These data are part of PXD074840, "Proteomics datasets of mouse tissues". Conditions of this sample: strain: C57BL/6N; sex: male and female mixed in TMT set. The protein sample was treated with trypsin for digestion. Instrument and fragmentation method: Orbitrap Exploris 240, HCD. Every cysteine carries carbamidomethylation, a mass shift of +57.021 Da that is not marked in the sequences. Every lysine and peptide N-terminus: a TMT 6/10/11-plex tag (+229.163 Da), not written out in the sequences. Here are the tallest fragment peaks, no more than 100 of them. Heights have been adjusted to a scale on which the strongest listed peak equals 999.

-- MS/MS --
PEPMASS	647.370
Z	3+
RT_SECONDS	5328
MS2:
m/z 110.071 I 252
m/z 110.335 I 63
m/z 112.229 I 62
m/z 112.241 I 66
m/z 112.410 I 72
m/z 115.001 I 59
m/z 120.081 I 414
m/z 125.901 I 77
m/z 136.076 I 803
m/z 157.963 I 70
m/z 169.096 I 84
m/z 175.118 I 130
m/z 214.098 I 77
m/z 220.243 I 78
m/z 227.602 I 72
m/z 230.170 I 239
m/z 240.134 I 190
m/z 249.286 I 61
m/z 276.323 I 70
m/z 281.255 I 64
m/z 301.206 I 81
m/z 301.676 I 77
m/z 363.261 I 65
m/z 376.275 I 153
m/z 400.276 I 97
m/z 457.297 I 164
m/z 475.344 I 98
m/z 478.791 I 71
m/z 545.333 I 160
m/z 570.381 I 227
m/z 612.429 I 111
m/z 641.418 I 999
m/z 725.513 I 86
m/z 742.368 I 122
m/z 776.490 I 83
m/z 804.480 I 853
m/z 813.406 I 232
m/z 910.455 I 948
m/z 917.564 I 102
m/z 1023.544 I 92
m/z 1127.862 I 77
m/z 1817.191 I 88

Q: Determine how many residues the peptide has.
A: 15 residues long.

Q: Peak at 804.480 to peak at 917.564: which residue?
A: It works out to 113.084, which fits leucine or isoleucine (L/I) (residue mass 113.084).

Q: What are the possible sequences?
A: {"AVGLAYILPAAYFWR": "secure"}

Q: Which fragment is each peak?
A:
ion	m/z
y1	175.118
y5	742.368
y6	813.406
y7	910.455
y8	1023.544
b1	301.206
b2	400.276
b3	457.297
b4	570.381
b5	641.418
b6	804.480
b7	917.564
a6	776.490
PA internal	169.096
PAA internal	240.134
Imm-F	120.081
Imm-Y	136.076
cleaved tag	230.170

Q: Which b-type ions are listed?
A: b1, b2, b3, b4, b5, b6 and b7.

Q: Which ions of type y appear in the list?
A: y1, y5, y6, y7 and y8.

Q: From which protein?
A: Heme A synthase COX15 (Cox15, Q8BJ03), residues 161 to 175.

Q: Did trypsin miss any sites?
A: It has none.